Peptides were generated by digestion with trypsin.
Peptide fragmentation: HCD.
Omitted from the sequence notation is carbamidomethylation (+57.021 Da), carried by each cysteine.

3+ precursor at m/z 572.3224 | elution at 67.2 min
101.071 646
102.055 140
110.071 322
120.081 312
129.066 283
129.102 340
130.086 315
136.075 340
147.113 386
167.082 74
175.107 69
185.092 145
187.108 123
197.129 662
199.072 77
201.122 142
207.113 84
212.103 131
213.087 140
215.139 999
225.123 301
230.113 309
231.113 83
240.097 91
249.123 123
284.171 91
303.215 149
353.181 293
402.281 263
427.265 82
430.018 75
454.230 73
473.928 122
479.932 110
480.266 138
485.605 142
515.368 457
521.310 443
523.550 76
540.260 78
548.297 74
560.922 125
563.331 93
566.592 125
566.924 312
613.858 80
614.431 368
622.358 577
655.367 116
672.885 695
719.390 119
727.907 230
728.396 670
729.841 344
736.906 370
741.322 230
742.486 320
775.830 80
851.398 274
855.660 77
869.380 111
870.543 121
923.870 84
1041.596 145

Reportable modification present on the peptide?
The answer is no.

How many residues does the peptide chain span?
It has 15 residues.

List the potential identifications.
EIQTTTGNQQVLVRK
Estimated probability: 99%

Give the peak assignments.
147.113 y1 | 303.215 y2 | 402.281 y3 | 515.368 y4 | 614.431 y5 | 742.486 y6 | 870.543 y7 | 1041.596 y9 | 521.310 y9++ | 622.358 y11++ | 672.885 y12++ | 736.906 y13++ | 129.102 y1-H2O | 130.086 y1-NH3 | 427.265 y7-NH3++ | 563.331 y10-NH3++ | 613.858 y11-NH3++ | 727.907 y13-H2O++ | 728.396 y13-NH3++ | 225.123 b2-H2O | 353.181 b3-H2O | 454.230 b4-H2O | 102.055 a1 | 215.139 a2 | 212.103 QT-H2O internal | 230.113 QT internal | 101.071 imm. Q

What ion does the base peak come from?
The m/z 215.139 peak is a2, meaning the first 2 residues (EI), charge 1+, minus CO.

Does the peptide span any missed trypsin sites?
Cleavage did not occur after R14; the total is 1.

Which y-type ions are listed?
y1, y2, y3, y4, y5, y6, y7, y9, y11, y12 and y13.